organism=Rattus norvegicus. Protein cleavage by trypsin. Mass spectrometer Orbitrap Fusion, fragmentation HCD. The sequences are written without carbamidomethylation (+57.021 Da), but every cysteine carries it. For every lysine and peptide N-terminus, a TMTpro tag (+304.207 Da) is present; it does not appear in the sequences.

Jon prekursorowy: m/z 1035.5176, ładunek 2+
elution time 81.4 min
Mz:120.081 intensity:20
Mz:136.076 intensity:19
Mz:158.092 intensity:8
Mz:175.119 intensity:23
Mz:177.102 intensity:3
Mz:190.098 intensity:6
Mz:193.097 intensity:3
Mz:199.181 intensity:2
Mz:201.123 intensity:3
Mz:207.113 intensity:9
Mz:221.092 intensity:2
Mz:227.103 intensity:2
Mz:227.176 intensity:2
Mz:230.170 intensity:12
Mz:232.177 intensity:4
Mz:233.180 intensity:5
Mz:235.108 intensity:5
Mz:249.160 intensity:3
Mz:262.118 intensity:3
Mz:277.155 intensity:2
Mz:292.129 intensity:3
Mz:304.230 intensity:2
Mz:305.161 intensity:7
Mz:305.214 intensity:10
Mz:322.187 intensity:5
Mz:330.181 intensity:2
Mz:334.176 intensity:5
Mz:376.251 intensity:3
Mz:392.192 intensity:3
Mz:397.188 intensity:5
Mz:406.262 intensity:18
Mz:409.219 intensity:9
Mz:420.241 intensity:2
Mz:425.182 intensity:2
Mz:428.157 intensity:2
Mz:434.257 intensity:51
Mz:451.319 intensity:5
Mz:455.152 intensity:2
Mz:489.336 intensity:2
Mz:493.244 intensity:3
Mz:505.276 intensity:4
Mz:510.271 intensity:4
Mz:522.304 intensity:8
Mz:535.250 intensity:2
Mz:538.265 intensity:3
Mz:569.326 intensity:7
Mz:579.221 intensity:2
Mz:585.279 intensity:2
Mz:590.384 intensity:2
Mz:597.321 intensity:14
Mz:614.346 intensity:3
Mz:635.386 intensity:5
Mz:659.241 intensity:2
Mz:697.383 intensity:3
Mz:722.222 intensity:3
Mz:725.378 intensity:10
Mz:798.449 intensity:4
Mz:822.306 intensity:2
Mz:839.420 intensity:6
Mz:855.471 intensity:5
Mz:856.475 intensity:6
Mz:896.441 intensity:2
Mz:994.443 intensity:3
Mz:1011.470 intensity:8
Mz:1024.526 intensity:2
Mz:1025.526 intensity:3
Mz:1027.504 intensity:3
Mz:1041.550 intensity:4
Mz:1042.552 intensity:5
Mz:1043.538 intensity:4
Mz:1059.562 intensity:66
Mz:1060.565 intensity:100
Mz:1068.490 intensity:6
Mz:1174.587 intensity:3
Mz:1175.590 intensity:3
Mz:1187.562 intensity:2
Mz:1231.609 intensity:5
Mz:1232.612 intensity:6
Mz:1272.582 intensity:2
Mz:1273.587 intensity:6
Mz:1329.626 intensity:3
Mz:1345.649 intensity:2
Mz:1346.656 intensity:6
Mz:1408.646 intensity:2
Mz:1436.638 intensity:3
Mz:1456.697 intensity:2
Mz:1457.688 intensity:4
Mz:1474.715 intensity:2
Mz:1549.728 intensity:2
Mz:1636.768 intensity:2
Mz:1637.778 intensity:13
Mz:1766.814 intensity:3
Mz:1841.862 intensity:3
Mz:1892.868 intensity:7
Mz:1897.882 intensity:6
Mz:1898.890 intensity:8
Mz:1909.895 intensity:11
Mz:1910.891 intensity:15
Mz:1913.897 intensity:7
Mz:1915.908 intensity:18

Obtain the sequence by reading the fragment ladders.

The 2+ precursor ion, m/z 1035.5176, has neutral mass 2069.021 Da.

y series | from C-terminus | start H2O + H+ (19.018):
y1 175.119: +156.101 = R
y2 322.187: +147.068 = F
y3 409.219: +87.032 = S
y4 522.304: +113.085 = L/I
y5 635.386: +113.082 = L/I
y6 798.449: +163.063 = Y
y7 855.471: +57.022 = G
y9 1059.562: +204.091 = a gap that fits F + G (order open)
y10 1174.587: +115.025 = D
y11 1231.609: +57.022 = G
y12 1345.649: +114.040 = N
y14 1636.768: +291.119 = a gap that fits Q + Y (order open)
Step from the final y ion to the whole peptide (MH+): 433.26 = E with the terminal +304.21

Take a proton (1.007) as the start and read the b series from the N-terminus:
b1 434.257: +433.250 = E with the terminal +304.21
b2 597.321: +163.064 = Y
b3 725.378: +128.057 = Q
b4 839.420: +114.042 = N
b5 896.441: +57.021 = G
b6 1011.470: +115.029 = D
b7 1068.490: +57.020 = G
b9 1272.582: +204.092 = a gap that fits F + G (order open)

Joining the ladders at b 1068.490 and y 855.471: 147.07 = F

The spectrum is assigned to EYQNGDGFGYLLSFR, calculated mass 2069.018 Da. Note that the steps do not separate L from I.

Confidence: almost certain, 99%
Peak labels: 175.119 = y1 +R, 322.187 = y2 +F, 409.219 = y3 +S, 522.304 = y4 +L, 635.386 = y5 +L, 798.449 = y6 +Y, 855.471 = y7 +G, 1059.562 = y9 +GF, 1174.587 = y10 +D, 1231.609 = y11 +G, 1345.649 = y12 +N, 1636.768 = y14 +YQ, 434.257 = b1 +E, 597.321 = b2 +Y, 725.378 = b3 +Q, 839.420 = b4 +N, 896.441 = b5 +G, 1011.470 = b6 +D, 1068.490 = b7 +G, 1272.582 = b9 +FG, 158.092 = y1-17, 305.161 = y2-17, 392.192 = y3-17, 505.276 = y4-17, 1041.550 = y9-18, 994.443 = b6-17, 406.262 = a1, 569.326 = a2, 697.383 = a3, 193.097 = internal-GY-28, 199.181 = internal-LL-28, 201.123 = internal-LS, 207.113 = internal-SF-28, 221.092 = internal-GY, 227.176 = internal-LL, 235.108 = internal-SF, 249.160 = internal-YL-28, 262.118 = internal-GFG, 277.155 = internal-YL, 292.129 = internal-YQ, 334.176 = internal-GYL, 425.182 = internal-GFGY, 120.081 = imm(F), 136.076 = imm(Y), 305.214 = cleaved tag, 856.475 = y7 M+1, 1175.590 = y10 M+1, 1232.612 = y11 M+1